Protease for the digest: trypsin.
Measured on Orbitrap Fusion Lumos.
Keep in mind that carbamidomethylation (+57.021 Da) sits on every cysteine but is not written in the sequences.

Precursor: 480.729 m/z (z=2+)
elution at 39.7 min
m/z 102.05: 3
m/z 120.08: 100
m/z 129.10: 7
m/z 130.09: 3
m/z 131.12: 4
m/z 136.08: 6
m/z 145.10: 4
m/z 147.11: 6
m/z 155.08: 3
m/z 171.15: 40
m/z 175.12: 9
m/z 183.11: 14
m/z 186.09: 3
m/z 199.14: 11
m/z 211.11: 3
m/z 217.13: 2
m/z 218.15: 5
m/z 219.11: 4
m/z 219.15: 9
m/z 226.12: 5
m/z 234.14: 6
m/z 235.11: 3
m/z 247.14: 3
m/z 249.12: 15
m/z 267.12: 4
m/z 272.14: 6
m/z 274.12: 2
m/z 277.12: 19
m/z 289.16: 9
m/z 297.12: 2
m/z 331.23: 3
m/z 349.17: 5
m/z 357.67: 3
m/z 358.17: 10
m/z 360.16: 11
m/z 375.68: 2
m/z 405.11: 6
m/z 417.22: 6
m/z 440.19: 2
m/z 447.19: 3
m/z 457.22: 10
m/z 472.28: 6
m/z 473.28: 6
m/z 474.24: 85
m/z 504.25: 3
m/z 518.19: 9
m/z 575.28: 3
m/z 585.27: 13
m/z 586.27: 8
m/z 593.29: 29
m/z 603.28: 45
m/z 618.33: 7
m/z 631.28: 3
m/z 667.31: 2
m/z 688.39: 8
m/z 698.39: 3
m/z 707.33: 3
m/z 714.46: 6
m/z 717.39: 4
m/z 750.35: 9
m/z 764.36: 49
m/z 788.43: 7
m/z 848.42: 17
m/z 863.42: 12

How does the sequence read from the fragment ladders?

The neutral mass of the precursor (m/z 480.729, 2+) is 959.443 Da.

y series from the C-terminal end, starting value H2O + H+ (19.018):
y1 175.12: +156.10 = R
y2 289.16: +114.04 = N
y3 417.22: +128.06 = Q
y4 474.24: +57.02 = G
y5 603.28: +129.04 = E
y6 750.35: +147.07 = F
Whole peptide (MH+) minus the last y ion: 210.10 = a gap, left open

Sequence with mass gaps: <210.10>FEGQNR.

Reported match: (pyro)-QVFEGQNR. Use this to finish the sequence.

Gap 210.10 -> (pyro)-QV (210.100)
Peptide mass: 959.446 Da (calculated).

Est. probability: 99%
Explained peaks: imm(F) (120.08); y4 (474.24); y5 (603.28); int. FE (277.12); int. FE-CO (249.12); a2 (183.11); y5-H2O (585.27); y4-NH3 (457.22); int. VF-CO (219.15); y6 (750.35); y2 (289.16); y1 (175.12); y2-NH3 (272.14); y3 (417.22); imm(E) (102.05); int. GQ (186.09); int. VF (247.14); b2 (211.11); y6^2+ (375.68)